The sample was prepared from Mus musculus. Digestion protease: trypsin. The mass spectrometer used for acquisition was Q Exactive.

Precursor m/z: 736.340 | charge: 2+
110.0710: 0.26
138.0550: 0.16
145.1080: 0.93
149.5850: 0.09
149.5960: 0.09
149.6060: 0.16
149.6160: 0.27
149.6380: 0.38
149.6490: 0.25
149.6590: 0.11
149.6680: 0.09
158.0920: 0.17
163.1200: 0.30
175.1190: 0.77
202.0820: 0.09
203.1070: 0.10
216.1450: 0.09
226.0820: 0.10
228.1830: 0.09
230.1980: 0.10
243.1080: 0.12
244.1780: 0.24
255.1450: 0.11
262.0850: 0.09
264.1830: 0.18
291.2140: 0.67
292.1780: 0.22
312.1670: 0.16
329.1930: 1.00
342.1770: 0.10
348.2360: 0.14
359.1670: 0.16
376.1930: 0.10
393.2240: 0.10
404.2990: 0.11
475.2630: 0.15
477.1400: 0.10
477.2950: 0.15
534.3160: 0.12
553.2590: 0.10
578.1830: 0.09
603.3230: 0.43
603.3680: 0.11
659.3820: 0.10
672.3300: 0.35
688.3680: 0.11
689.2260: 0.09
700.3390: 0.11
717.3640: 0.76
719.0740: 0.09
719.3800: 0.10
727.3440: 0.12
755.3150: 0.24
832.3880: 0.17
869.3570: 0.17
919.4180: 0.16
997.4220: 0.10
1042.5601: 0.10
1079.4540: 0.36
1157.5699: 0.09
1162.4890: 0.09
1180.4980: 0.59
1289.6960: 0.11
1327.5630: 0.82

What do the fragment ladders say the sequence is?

The precursor at m/z 736.340, charge 2+, has a neutral mass of 1470.665 Da.

From a start of water plus a proton (19.018), the y ions read from the C-terminal end:
y1 175.1190: +156.1012 = R
y3 376.1930: +201.0740 = a gap (could be N + S, in either order)
y4 475.2630: +99.0700 = V
y5 603.3230: +128.0600 = Q
y6 717.3640: +114.0410 = N
y7 832.3880: +115.0240 = D
y8 919.4180: +87.0300 = S
y9 1079.4540: +160.0360 = C(+57.02)
y10 1180.4980: +101.0440 = T
Last y -> MH+ (whole peptide): 291.17 = F with the terminal +144.10

Series: b; read from: N-terminus; start: a proton (1.007):
b1 292.1780: +291.1707 = F with the terminal +144.10
b2 393.2240: +101.0460 = T
b3 553.2590: +160.0350 = C(+57.02)
b5 755.3150: +202.0560 = a gap (could be D + S, in either order)
b6 869.3570: +114.0420 = N
b7 997.4220: +128.0650 = Q

These singly charged ions give only part of the sequence: [iTRAQ4plex]-FTC[Carbamidomethyl]SDNQV[201.0740]R.

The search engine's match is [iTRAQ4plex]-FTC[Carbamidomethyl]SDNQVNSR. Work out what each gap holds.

201.0740 Da is NS, whose residues add up to 201.075.
Its calculated mass is 1470.664 Da, and the precursor gives 1470.665.

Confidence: 99%
Assigned peaks: 175.12 (y1), 376.19 (y3), 475.26 (y4), 603.32 (y5), 717.36 (y6), 832.39 (y7), 919.42 (y8), 1079.45 (y9), 1180.50 (y10), 292.18 (b1), 393.22 (b2), 553.26 (b3), 755.32 (b5), 869.36 (b6), 997.42 (b7), 158.09 (y1-NH3), 359.17 (y3-NH3), 700.34 (y6-NH3), 1162.49 (y10-H2O), 264.18 (a1), 727.34 (p-H2O 2+), 342.18 (NQV internal), 477.14 (C[Carbamidomethyl]SDN internal), 145.11 (tag ion)